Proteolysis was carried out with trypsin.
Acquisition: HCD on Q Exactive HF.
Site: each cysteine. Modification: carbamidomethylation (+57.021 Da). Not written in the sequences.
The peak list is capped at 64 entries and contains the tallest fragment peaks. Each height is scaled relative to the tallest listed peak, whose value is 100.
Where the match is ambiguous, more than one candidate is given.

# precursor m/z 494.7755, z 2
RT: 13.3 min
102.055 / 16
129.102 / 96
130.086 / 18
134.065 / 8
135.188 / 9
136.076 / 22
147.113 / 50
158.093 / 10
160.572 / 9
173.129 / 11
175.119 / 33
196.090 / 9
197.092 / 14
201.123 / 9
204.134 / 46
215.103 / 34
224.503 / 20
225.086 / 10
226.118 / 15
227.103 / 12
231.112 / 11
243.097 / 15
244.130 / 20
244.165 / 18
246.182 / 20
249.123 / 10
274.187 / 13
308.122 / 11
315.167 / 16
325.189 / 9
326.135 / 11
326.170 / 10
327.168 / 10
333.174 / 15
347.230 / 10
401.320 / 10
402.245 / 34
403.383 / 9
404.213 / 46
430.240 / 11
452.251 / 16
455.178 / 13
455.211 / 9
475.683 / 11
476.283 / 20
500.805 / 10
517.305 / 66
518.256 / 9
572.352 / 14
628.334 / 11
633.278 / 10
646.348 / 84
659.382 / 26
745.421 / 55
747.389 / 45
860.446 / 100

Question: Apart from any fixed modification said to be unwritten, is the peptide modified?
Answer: No, nothing to report.

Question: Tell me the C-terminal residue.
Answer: Residue: arginine (R).

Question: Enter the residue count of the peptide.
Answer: It contains 9 residues.

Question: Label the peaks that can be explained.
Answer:
y(8): 860.446
y(6): 646.348
y(5): 517.305
y(7): 745.421
y(1): 175.119
b(2): 244.130
y(6)-NH3(2+): 315.167
immonium E: 102.055
b(2)-H2O: 226.118
b(2)-NH3: 227.103
y(6)-H2O: 628.334
y(1)-NH3: 158.093
b(3)-NH3: 326.170
b(3)-H2O: 325.189
b(4)-NH3: 455.211

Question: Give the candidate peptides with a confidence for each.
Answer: KDVEIASAR
Estimated probability: 0.99

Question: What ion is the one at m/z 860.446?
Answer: Ion y(8) is the peak at m/z 860.446: the last 8 residues (DVEIASAR), charge 1+.

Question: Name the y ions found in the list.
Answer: y1, y5, y6, y7 and y8.